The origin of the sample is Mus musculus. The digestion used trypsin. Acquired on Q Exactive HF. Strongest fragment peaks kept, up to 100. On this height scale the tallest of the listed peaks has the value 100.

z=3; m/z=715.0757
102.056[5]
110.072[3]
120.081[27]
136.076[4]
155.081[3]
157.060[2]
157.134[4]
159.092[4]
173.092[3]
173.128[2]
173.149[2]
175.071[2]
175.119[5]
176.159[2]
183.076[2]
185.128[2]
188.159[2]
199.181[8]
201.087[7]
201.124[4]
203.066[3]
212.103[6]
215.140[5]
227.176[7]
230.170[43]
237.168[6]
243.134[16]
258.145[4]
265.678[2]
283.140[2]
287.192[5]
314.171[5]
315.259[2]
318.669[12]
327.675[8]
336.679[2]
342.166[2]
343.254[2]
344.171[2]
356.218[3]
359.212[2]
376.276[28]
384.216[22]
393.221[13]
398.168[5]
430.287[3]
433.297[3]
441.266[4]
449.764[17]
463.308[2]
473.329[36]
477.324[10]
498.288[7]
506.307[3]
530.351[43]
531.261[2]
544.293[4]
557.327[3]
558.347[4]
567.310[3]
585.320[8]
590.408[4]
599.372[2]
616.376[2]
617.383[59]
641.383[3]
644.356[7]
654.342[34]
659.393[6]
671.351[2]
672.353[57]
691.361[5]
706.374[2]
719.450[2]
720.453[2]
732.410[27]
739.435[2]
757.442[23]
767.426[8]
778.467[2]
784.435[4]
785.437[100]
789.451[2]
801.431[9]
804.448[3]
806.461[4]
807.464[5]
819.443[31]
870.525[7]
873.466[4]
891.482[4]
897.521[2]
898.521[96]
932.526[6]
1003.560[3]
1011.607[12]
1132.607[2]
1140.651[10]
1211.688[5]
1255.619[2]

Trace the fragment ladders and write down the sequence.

Converting the precursor at m/z 715.0757 (3+) to neutral mass gives 2142.205 Da.

y ladder from the C-terminus, baseline water + proton = 19.018:
y1 376.276: +357.258 = K(+229.16)
y2 473.329: +97.053 = P
y3 530.351: +57.022 = G
y4 617.383: +87.032 = S
y5 732.410: +115.027 = perhaps D
y6 819.443: +87.033 = S
y7 932.526: +113.083 = L/I
y8 1003.560: +71.034 = A
y9 1132.607: +129.047 = E
Last y -> MH+ (whole peptide): 1010.61 = a gap of unknown composition

Series: b; read from: N-terminus; start: a proton (1.007):
b1 287.192: +286.185 = G with the terminal +229.16
b3 441.266: +154.074 = tentatively G + P, order unknown
b4 498.288: +57.022 = G
b5 585.320: +87.032 = S
b6 672.353: +87.033 = S
b7 785.437: +113.084 = L/I
b8 898.521: +113.084 = L/I
b9 1011.607: +113.086 = L/I
b10 1140.651: +129.044 = E
b11 1211.688: +71.037 = A

Together the steps give (tmt)-G(154.074 Da)GSSLLLEALS(115.027 Da)SGPK(tmt), with each open stretch written as its mass. L stands for leucine or isoleucine, which have the same mass.

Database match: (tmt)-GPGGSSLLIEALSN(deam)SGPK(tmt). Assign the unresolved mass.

PG weighs 154.074, for the gap of 154.074.
N(deam) weighs 115.027, for the gap of 115.027.
Its calculated mass is 2142.194 Da, and the precursor gives 2142.205.

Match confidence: very strong, 99%
Labelled peaks:
- b7, 785.437
- b8, 898.521
- y4, 617.383
- b6, 672.353
- tag ion, 230.170
- y3, 530.351
- y2, 473.329
- b6-H2O, 654.342
- y6, 819.443
- y1, 376.276
- y5, 732.410
- a7, 757.442
- IE internal, 243.134
- b9, 1011.607
- b10, 1140.651
- y6-H2O, 801.431
- LL-CO internal, 199.181
- b7-H2O, 767.426
- b5, 585.320
- a8, 870.525
- a6, 644.356
- b4, 498.288
- LL internal, 227.176
- EA internal, 201.087
- y7, 932.526
- y2^2, 237.168
- PGG internal, 212.103
- IEA internal, 314.171
- b11, 1211.688
- Imm-E, 102.056
- IE-CO internal, 215.140
- b1, 287.192
- AL-CO internal, 157.134
- SL internal, 201.124
- b3, 441.266
- b5-H2O, 567.310
- EA-CO internal, 173.092
- y8, 1003.560
- a5, 557.327
- LIE internal, 356.218
- SN(deam) internal, 203.066
- PG internal, 155.081
- SL-CO internal, 173.128
- y4-H2O, 599.372
- y3^2, 265.678
- AL internal, 185.128
- y9, 1132.607
- EA-H2O internal, 183.076
- SS-H2O internal, 157.060
- SS internal, 175.071